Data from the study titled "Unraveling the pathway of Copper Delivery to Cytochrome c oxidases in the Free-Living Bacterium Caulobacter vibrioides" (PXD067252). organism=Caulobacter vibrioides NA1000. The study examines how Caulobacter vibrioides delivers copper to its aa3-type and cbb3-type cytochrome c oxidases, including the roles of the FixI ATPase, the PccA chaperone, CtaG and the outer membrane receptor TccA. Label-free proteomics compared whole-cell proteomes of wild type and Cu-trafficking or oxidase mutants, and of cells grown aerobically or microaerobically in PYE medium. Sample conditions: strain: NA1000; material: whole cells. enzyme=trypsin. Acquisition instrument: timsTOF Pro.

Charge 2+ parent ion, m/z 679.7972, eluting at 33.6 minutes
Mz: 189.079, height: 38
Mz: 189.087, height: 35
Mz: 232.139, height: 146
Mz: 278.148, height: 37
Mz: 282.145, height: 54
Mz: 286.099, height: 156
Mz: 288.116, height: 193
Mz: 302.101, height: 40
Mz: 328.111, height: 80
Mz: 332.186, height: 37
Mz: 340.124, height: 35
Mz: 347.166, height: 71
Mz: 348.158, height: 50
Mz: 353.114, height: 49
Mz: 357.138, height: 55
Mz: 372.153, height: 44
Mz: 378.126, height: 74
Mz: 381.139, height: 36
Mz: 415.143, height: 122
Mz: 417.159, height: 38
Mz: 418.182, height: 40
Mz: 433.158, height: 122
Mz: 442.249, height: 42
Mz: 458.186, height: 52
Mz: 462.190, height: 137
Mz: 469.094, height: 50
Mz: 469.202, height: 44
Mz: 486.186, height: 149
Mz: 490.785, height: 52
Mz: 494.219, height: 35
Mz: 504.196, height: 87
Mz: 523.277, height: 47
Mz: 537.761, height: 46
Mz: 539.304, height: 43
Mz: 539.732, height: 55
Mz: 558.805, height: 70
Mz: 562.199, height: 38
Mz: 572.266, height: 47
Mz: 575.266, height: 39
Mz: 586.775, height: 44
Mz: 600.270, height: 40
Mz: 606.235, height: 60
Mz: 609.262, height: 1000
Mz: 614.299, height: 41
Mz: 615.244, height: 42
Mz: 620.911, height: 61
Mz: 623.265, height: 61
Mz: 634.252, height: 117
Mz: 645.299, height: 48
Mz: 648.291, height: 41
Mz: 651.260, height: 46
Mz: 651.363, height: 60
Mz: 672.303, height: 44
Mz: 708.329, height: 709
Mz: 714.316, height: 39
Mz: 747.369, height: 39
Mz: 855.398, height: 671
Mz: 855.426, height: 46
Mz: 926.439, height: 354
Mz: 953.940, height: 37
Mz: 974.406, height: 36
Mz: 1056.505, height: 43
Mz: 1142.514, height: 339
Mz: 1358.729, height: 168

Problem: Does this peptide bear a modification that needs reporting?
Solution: Modifications to report: none.

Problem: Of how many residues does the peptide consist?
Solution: 12 residues.

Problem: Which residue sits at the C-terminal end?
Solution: Arginine, i.e. R.

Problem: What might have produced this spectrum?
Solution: SESEAFVFDDGR
Probability: 99%

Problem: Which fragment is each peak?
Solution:
y5+: 609.262
y6+: 708.329
y7+: 855.398
y8+: 926.439
y10+: 1142.514
internal-SEA: 288.116
b3-H2O+: 286.099
b5-H2O+: 486.186
y2+: 232.139
y4+: 462.190
b4-H2O+: 415.143
b4+: 433.158
b5+: 504.196
y3+: 347.166
a6+: 623.265
internal-EAF: 348.158
b6+: 651.260
internal-ESEA: 417.159
a2+: 189.087